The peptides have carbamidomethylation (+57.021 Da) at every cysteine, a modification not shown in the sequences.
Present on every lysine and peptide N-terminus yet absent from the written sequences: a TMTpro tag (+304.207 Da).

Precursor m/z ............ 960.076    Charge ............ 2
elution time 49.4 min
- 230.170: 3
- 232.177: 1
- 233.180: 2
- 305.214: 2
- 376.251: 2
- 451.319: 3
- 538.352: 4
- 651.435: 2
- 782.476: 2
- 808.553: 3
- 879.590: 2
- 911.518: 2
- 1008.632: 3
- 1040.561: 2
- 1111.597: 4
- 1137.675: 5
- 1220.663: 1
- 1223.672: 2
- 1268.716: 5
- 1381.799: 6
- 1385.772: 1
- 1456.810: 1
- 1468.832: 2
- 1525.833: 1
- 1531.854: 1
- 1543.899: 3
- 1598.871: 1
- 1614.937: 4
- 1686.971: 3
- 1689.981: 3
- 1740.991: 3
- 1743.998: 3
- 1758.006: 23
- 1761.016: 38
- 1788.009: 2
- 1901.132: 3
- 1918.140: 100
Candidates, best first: {"AKAEEMLSK": "secure"}
Mods: only the fixed ones
Monoisotopic mass: 1918.1379 Da
Bond coverage: 8 of 8
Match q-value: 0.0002
Protein: Growth factor receptor-bound protein 2 (Grb2, P62994)
Position in protein: 68-76
Organism: Rattus norvegicus
Measured neutral mass: 1918.137 Da
Marked peaks: 1381.80 [b7]; 1268.72 [b6]; 1137.68 [b5]; 1111.60 [y7]; 538.35 [y2]; 808.55 [b2]; 1008.63 [b4]; 1543.90 [y8]; 451.32 [y1]; 1468.83 [b8]; 879.59 [b3]; 782.48 [y4]; 305.21 [whole tag]; 651.44 [y3]; 911.52 [y5]; 1040.56 [y6]; 376.25 [b1]

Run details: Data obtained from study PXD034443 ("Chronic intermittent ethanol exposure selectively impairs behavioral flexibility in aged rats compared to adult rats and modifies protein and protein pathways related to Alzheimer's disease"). The sample derives from Rattus norvegicus. Young adult (8 weeks) and aged (70 weeks) rats received ethanol or water by gavage every other day ten times, then were tested for spatial memory and behavioral flexibility. Hippocampal proteomes and phosphoproteomes were compared between ethanol- and water-treated rats within each age group using TMTpro multiplexing, with one plex per age group fractionated into many runs. Sample details: material: hippocampus; time: aged (70 weeks old at start); tmt mix: ethanol gavage and water gavage rats; fraction: 8. The enzyme used for digestion was trypsin. Instrument | Q Exactive HF.